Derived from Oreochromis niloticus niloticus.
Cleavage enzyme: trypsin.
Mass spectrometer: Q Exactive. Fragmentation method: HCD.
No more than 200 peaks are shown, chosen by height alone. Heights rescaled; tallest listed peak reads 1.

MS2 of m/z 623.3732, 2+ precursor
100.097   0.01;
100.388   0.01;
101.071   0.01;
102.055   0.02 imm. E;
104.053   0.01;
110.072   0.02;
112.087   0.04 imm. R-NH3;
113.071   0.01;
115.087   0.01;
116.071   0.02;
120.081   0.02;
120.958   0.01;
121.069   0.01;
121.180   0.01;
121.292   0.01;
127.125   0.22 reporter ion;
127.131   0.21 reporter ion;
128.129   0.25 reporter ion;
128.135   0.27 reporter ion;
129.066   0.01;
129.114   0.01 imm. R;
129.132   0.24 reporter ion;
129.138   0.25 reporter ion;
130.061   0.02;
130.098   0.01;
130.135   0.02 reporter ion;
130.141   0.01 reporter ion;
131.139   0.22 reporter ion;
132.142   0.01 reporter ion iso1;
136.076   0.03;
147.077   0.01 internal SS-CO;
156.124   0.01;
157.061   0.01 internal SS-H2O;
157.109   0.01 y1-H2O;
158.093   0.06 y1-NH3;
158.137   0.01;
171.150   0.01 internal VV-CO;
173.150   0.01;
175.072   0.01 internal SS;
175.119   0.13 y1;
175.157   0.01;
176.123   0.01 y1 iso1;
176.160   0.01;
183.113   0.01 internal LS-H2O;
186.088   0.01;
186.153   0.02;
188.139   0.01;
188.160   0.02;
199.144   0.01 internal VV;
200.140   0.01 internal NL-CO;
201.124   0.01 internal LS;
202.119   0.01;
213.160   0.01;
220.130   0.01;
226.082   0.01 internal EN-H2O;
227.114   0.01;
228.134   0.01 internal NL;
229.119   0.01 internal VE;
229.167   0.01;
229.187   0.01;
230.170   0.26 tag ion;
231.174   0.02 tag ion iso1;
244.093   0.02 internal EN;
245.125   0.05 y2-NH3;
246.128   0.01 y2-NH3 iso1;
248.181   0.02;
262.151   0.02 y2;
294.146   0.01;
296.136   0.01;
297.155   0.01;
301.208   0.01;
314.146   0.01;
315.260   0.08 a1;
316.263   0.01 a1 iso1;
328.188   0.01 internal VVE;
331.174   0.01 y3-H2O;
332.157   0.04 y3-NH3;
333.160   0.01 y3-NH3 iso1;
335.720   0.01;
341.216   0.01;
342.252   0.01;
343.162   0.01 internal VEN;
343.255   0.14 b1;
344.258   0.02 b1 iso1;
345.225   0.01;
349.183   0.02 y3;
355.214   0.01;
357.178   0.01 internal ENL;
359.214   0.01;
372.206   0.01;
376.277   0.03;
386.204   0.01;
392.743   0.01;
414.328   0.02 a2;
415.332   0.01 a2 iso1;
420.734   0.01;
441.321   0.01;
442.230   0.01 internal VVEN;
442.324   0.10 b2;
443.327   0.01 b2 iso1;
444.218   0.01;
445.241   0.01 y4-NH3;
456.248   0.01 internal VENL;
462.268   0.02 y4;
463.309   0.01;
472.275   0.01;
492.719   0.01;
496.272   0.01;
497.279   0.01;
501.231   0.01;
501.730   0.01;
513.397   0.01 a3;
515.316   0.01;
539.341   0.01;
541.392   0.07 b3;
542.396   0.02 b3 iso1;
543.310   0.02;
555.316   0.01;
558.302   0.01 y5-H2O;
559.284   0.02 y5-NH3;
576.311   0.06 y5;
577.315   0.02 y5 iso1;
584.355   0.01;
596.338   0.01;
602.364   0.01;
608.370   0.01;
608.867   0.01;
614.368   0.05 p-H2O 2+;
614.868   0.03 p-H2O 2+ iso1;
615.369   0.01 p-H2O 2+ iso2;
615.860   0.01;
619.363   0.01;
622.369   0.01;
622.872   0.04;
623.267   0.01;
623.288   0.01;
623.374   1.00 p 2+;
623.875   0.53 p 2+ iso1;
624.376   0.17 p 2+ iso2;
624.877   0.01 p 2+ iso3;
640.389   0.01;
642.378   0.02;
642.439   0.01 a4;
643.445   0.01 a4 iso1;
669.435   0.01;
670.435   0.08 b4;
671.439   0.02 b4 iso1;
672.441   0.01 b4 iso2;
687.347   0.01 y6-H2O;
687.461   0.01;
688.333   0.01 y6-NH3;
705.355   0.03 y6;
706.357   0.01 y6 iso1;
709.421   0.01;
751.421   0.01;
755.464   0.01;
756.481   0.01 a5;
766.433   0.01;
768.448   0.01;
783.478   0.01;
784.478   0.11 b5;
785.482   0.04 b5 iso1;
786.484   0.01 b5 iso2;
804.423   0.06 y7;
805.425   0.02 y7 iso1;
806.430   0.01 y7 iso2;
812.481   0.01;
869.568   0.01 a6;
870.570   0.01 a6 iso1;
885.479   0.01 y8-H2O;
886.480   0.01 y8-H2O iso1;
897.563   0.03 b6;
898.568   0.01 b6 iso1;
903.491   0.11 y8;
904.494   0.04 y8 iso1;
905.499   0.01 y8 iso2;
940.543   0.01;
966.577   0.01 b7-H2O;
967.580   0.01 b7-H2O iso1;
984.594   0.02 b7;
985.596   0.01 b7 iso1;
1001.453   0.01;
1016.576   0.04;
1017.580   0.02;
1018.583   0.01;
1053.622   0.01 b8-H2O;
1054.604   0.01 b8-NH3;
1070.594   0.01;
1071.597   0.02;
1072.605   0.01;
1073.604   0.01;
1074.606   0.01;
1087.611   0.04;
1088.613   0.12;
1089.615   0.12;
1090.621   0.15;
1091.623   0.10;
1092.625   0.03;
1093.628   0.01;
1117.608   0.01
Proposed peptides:
- [TMT6plex]-LVVENLSSR: 0.99
Calculated monoisotopic mass: 1244.7291 Da
Precursor error: +2.2 ppm
Explained intensity: 80%
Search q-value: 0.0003
Source protein: Serine/arginine-rich splicing factor 5 (srsf5a, A0A669F2B6)
Protein positions: 121-129
Taxon: Oreochromis niloticus
Stretches of unproven order: none